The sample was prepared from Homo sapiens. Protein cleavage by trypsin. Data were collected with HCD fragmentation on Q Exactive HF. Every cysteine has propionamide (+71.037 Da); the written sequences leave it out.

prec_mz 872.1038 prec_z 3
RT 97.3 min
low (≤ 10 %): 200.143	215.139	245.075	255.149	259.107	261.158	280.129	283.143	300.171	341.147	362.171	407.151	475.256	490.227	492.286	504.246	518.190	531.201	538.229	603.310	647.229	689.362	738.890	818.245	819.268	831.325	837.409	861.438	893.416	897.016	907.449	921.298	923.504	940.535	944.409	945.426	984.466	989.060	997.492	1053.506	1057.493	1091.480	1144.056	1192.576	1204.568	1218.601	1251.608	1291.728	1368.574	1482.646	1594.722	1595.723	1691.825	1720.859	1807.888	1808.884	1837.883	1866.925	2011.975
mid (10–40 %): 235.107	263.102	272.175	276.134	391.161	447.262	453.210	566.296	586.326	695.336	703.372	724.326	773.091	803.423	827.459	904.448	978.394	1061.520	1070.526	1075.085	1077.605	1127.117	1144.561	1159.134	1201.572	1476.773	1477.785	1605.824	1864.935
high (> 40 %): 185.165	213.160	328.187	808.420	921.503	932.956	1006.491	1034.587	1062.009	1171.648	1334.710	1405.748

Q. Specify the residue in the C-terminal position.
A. Arginine, written R.

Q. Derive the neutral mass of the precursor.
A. With 1.00728 as the proton mass, (m/z − 1.00728) × 3 = 2613.290 Da.

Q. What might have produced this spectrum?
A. IVDFQFGSDEAAYHLIIELYDR
Certainty: 0.99

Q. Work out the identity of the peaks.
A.
a2+ 185.165
b2+ 213.160
int. AY 235.107
int. DE 245.075
int. DF 263.102
int. FQ 276.134
b3+ 328.187
int. VDF 362.171
int. DFQ 391.161
a4+ 447.262
y3+ 453.210
b4+ 475.256
int. VDFQ 490.227
int. DFQF 538.229
y4+ 566.296
y9++ 586.326
b5+ 603.310
y5+ 695.336
y11++ 703.372
y12++ 738.890
y13++ 803.423
y6+ 808.420
y15++ 904.448
y7+ 921.503
y16++ 932.956
y17-H2O++ 997.492
y17++ 1006.491
y8+ 1034.587
y18-H2O++ 1061.520
y18-NH3++ 1062.009
y18++ 1070.526
y19++ 1144.056
y19++ isotope 1144.561
y9+ 1171.648
y20-H2O++ 1192.576
y20++ 1201.572
y10+ 1334.710
y11+ 1405.748
y12+ 1476.773
y12+ isotope 1477.785
y13+ 1605.824
y14+ 1720.859
y15+ 1807.888
y15+ isotope 1808.884
y17+ 2011.975